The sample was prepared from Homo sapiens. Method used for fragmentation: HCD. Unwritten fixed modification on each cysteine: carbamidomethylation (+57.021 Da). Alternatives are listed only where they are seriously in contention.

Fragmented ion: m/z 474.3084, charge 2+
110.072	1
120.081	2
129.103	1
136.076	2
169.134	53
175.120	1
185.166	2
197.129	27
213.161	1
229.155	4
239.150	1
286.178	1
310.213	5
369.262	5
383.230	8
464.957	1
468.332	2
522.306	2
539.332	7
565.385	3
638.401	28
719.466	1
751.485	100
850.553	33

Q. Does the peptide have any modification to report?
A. None.

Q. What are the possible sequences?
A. PVLVRPGPL
ID confidence: 99%

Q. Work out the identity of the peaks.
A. a(2) = 169.134, internal VL-CO = 185.166, b(2) = 197.129, internal VL = 213.161, y(2) = 229.155, y(3) = 286.178, b(3) = 310.213, internal LVR = 369.262, y(4) = 383.230, internal VLVR = 468.332, y(5)-NH3 = 522.306, y(5) = 539.332, b(5) = 565.385, y(6) = 638.401, b(7) = 719.466, y(7) = 751.485, y(8) = 850.553

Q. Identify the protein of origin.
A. Probable ATP-dependent RNA helicase DDX28 (DDX28, Q9NUL7), residues 59 to 67.

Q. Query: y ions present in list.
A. y2, y3, y4, y5, y6, y7 and y8.